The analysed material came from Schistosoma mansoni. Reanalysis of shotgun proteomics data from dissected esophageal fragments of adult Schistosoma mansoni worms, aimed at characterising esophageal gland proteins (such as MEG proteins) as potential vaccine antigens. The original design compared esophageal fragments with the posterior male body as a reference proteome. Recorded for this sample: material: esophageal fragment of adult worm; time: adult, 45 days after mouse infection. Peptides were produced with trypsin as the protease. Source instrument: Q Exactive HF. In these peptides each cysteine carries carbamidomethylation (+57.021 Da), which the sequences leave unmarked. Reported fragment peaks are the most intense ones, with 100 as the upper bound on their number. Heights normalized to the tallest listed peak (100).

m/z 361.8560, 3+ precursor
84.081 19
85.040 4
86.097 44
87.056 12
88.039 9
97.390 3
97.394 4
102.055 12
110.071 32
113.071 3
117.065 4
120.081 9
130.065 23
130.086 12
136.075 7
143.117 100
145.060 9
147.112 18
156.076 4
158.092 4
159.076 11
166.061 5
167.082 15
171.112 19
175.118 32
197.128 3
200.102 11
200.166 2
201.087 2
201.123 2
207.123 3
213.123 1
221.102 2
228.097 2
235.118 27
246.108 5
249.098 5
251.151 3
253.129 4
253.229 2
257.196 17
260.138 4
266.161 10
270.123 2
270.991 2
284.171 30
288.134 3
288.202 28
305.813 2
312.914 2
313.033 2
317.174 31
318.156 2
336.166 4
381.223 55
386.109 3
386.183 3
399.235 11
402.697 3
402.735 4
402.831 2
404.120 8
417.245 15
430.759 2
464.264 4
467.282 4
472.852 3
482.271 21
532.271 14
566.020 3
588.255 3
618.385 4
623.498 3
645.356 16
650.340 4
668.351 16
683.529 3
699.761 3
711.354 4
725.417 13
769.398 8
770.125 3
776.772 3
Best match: AVSGTWTPHK (prob. 99%)
Modified residues: none
Theoretical neutral mass: 1082.5509 Da
Intensity explained: 42%
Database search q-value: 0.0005
Measured neutral mass: 1082.546 Da
Peak assignments: immonium K-NH3 at 84.081; immonium H at 110.071; y1-NH3 at 130.086; a2 at 143.117; y1 at 147.112; b2 at 171.112; int. SGT-H2O at 228.097; int. SGT at 246.108; y2-H2O at 266.161; y2 at 284.171; int. TPH-H2O at 318.156; int. TPH at 336.166; y3 at 381.223; y4-H2O at 464.264; y4 at 482.271; y5-H2O at 650.340; y5 at 668.351; y6 at 769.398